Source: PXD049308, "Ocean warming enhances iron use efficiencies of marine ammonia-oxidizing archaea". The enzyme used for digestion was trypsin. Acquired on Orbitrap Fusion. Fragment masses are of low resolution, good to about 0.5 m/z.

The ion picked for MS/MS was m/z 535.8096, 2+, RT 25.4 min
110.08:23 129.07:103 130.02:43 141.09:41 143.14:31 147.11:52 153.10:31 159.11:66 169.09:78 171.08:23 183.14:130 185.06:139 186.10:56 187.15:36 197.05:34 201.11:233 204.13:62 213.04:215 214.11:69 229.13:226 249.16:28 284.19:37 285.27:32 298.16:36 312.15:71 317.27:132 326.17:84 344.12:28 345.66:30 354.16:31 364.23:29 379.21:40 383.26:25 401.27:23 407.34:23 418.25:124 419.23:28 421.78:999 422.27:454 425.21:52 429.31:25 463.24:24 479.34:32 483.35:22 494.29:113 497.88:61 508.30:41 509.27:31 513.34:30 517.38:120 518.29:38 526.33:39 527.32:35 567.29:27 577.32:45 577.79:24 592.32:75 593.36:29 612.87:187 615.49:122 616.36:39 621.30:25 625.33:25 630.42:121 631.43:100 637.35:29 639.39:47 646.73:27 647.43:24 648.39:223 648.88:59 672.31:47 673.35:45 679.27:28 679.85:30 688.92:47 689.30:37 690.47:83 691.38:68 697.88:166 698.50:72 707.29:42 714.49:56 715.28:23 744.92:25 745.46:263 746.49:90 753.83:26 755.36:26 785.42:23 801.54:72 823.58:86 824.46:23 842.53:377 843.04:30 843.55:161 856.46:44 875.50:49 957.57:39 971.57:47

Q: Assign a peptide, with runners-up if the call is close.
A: LDPDIVTLGK
P(correct): 0.99
Runners-up: none found

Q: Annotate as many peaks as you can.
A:
  129.07 y1-H2O
  147.11 y1
  201.11 a2
  204.13 y2
  229.13 b2
  298.16 a3
  317.27 y3
  326.17 b3
  401.27 y4-NH3
  418.25 y4
  419.23 y4 isotope
  421.78 y8^2+
  517.38 y5
  518.29 y5 isotope
  630.42 y6
  745.46 y7
  746.49 y7 isotope
  842.53 y8
  957.57 y9

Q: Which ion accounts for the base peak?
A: m/z 421.78 corresponds to y8^2+, i.e. the last 8 residues (PDIVTLGK), charge 2+.